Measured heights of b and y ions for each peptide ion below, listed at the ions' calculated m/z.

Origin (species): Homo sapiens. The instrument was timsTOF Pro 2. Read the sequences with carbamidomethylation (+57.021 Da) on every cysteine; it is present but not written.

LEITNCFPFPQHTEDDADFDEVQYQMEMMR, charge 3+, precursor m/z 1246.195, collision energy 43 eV
243.13|83 b2;
306.16|27 y2;
437.20|97 y3;
558.74|83 y8++;
566.24|92 y4;
571.31|77 b5;
697.28|78 y5;
731.34|29 b6;
825.34|64 y6;
878.41|47 b7;
988.40|79 y7;
1065.96|100 b18++;
1116.46|38 y8;
1122.53|58 b9;
1215.53|73 y9;
1308.03|80 y21++;
1430.09|57 y23++;
1459.60|41 y11;
1586.17|55 b26++;
1650.69|59 b27++

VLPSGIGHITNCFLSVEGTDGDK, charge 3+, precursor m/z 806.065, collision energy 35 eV
510.75|53 y10++;
592.26|26 y6;
625.32|48 b12++;
721.30|33 y7;
721.32|55 y13++;
820.37|71 y8;
907.40|45 y9;
981.96|85 y18++;
1010.48|44 y19++;
1020.48|100 y10;
1089.61|49 b11;
1102.52|66 y21++

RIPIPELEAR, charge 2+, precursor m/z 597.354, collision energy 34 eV
480.33|57 b4;
488.28|89 y4;
577.38|43 b5;
617.33|27 y5;
706.42|79 b6;
714.38|24 y6;
819.51|54 b7;
827.46|37 y7;
924.51|24 y8;
948.55|100 b8;
1037.60|61 y9

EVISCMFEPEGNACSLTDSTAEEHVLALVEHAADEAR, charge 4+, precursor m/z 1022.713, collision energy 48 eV
375.20|100 y3;
555.78|70 y10++;
561.26|67 y5;
720.31|49 b6;
769.36|56 y7;
830.43|54 y15++;
867.37|63 b7;
898.40|53 y8;
996.42|78 b8;
1024.51|93 y19++

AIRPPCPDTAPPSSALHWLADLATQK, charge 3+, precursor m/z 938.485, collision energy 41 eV
341.23|72 b3;
376.22|28 y3;
454.23|93 b8++;
560.34|68 y5;
588.80|52 b11++;
591.82|100 y10++;
675.37|88 y6;
695.37|64 b6;
727.39|64 y13++;
746.40|90 y7;
759.87|56 b15++;
867.96|62 y16++;
884.94|91 b17++;
907.45|85 b8;
954.00|91 y18++;
977.98|52 b18++;
1045.57|60 y9;
1079.53|40 b10;
1176.58|79 b11;
1219.62|97 b23++;
1270.14|64 b24++

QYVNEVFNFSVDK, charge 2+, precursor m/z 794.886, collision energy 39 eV
262.14|53 y2;
292.13|24 b2;
361.21|60 y3;
595.31|94 y5;
709.35|85 y6;
733.35|41 b6;
856.42|34 y7;
955.49|100 y8;
1084.53|27 y9;
1198.57|61 y10;
1297.64|79 y11;
1327.63|50 b11;
1442.66|58 b12

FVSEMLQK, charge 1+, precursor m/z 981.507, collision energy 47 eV
275.17|92 y2;
334.18|92 b3;
519.30|66 y4;
594.26|47 b5;
648.34|29 y5;
707.34|32 b6;
735.37|60 y6;
835.40|100 b7

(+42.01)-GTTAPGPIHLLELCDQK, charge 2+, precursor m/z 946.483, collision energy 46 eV
373.17|100 b4;
390.20|59 y3;
663.31|88 y5;
792.36|34 y6;
874.44|40 b9;
905.44|38 y7;
987.53|41 b10;
1018.52|29 y8;
1155.58|16 y9;
1422.74|55 y12;
1502.77|48 b14;
1519.79|64 y13;
1590.83|62 y14

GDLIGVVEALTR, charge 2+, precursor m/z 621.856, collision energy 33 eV
276.17|11 y2;
286.14|8 b3;
389.25|6 y3;
399.22|6 b4;
456.25|9 b5;
460.29|24 y4;
555.31|6 b6;
589.33|14 y5;
654.38|4 b7;
688.40|71 y6;
783.42|4 b8;
787.47|17 y7;
844.49|100 y8;
854.46|5 b9;
957.57|11 y9;
967.55|5 b10;
1070.66|4 y10

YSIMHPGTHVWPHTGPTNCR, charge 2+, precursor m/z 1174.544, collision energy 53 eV
632.29|75 b5;
1024.47|64 b9;
1039.47|84 y9;
1123.54|53 b10;
1225.55|45 y10;
1324.62|100 y11

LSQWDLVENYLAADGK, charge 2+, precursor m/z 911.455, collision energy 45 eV
329.18|79 b3;
390.20|36 y4;
461.24|52 y5;
515.26|55 b4;
574.32|33 y6;
630.29|81 b5;
737.38|71 y7;
743.37|68 b6;
851.43|41 y8;
971.48|69 b8;
980.47|100 y9;
1079.54|44 y10;
1085.53|25 b9;
1192.62|56 y11;
1307.65|55 y12

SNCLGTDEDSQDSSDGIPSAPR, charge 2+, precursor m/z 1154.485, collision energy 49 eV
475.20|100 b4;
527.29|70 y5;
697.40|60 y7;
748.29|22 b7;
986.49|16 y10;
992.36|56 b9;
1101.52|55 y11;
1316.61|28 y13

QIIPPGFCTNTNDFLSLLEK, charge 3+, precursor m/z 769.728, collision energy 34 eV
242.15|30 b2;
355.23|99 b3;
502.32|25 y4;
549.34|49 b5;
589.36|61 y5;
606.36|42 b6;
647.34|100 y11++;
753.43|36 b7;
777.88|60 y13++;
849.51|67 y7;
913.46|43 b8;
964.53|61 y8;
976.97|93 y17++;
1078.58|96 y9;
1128.55|53 b10;
1179.63|32 y10;
1394.72|17 y12